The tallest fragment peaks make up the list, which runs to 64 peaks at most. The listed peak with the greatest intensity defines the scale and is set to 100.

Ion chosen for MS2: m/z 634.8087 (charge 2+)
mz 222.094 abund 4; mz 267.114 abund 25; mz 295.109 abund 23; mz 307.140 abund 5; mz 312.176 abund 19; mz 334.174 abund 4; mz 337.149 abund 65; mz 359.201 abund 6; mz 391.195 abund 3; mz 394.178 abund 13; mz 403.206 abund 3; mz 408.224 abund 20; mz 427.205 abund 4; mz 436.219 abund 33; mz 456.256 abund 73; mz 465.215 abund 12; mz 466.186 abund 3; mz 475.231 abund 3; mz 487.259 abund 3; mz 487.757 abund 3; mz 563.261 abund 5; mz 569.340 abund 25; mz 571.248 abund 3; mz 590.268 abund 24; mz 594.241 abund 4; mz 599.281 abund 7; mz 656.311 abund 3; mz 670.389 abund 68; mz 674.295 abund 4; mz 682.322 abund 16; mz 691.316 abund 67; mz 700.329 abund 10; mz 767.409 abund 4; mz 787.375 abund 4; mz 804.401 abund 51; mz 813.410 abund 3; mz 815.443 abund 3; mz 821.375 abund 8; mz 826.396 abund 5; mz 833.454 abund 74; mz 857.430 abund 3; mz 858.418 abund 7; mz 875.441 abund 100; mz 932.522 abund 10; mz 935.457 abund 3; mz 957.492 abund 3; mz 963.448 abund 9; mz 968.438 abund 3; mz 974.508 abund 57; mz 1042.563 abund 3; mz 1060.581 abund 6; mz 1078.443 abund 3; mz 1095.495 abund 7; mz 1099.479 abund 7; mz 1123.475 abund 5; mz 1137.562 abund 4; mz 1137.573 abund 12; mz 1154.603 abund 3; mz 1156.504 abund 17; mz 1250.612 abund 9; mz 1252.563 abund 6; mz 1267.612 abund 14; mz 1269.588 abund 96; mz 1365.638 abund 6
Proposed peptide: MYVALTYDHR
Conf.: 99%
Calculated monoisotopic mass: 1267.6019 Da
Share of listed intensity explained: 39%
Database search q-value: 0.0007
Cleavage: one end was not made by the enzyme
Peak labels:
a2 267.114
b2 295.109
y2 312.176
int. YVA 334.174
b3 394.178
y3 427.205
b4 465.215
y8²⁺ 487.757
y4 590.268
y5-NH3 674.295
y5 691.316
y6-NH3 787.375
y6 804.401
y7-H2O 857.430
y7-NH3 858.418
y7 875.441
y8-NH3 957.492
y8 974.508
y9 1137.573

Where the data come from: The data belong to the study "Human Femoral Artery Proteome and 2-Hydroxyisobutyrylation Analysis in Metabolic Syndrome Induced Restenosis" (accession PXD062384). Sample from Homo sapiens. Enzymatic digestion was performed using trypsin. Measurements were performed with timsTOF Pro as the instrument. Peaks come from MaxQuant's processed lists, in which most multiply charged fragments are given as 1+.